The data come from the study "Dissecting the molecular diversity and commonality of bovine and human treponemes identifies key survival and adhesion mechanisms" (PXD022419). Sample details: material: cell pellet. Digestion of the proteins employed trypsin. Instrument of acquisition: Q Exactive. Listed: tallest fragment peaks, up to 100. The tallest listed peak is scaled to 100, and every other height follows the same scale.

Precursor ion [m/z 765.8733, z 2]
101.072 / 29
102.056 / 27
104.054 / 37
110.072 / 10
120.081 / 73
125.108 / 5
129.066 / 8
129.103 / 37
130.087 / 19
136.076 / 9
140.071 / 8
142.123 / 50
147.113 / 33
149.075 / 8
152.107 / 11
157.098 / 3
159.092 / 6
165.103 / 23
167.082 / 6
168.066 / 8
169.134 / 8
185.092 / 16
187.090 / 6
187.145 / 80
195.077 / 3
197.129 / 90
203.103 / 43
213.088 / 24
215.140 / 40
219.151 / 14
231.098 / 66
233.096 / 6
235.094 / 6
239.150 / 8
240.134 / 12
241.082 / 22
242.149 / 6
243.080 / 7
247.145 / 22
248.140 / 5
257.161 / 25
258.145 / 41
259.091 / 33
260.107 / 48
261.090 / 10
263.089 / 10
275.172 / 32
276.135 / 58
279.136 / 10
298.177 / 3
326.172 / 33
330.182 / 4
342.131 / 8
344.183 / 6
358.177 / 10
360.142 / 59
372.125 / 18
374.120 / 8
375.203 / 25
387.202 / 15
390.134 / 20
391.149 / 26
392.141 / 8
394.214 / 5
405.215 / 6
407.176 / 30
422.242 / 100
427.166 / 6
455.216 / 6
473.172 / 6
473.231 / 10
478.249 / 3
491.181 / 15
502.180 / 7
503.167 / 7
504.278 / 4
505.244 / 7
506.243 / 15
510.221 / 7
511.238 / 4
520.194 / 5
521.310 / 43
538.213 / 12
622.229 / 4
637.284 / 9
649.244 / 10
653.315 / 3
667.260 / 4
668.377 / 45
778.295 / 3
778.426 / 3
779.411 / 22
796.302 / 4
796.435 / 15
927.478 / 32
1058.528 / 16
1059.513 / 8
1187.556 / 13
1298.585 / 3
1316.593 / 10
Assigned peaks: 147.113 -> y1 +K; 275.172 -> y2 +Q; 422.242 -> y3 +F; 521.310 -> y4 +V; 668.377 -> y5 +F; 796.435 -> y6 +Q; 927.478 -> y7 +M; 1058.528 -> y8 +M; 1187.556 -> y9 +E; 1316.593 -> y10 +E; 215.140 -> b2 +IT; 344.183 -> b3 +E; 473.231 -> b4 +E; 129.103 -> y1-H2O; 130.087 -> y1-NH3; 257.161 -> y2-H2O; 258.145 -> y2-NH3; 405.215 -> y3-NH3; 504.278 -> y4-NH3; 779.411 -> y6-NH3; 1298.585 -> y10-H2O; 197.129 -> b2-H2O; 326.172 -> b3-H2O; 455.216 -> b4-H2O; 187.145 -> a2; 203.103 -> int TE-CO; 213.088 -> int TE-H2O; 219.151 -> int FV-CO; 231.098 -> int TE; 233.096 -> int EM-CO; 235.094 -> int MM-CO; 243.080 -> int EM-H2O; 247.145 -> int FV; 248.140 -> int QF-CO; 260.107 -> int MQ; 261.090 -> int EM; 263.089 -> int MM; 276.135 -> int QF; 342.131 -> int TEE-H2O; 360.142 -> int TEE; 372.125 -> int EEM-H2O; 375.203 -> int QFV; 390.134 -> int EEM; 391.149 -> int MMQ; 394.214 -> int FVF; 407.176 -> int MQF; 491.181 -> int TEEM; 506.243 -> int MQFV; 520.194 -> int EMMQ; 538.213 -> int MMQF; 101.072 -> immonium Q; 102.056 -> immonium E; 104.054 -> immonium M; 120.081 -> immonium F
Ranked matches:
#1 ITEEMMQFVFQK [0.99]
Mods: none
Error: +4.1 ppm
Explained intensity: 78%
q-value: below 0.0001
Protein: Aspartate--tRNA ligase (aspS, A0A0B7GXJ0)
Precursor neutral mass: 1529.732 Da
Stretches of unproven order: I1-T2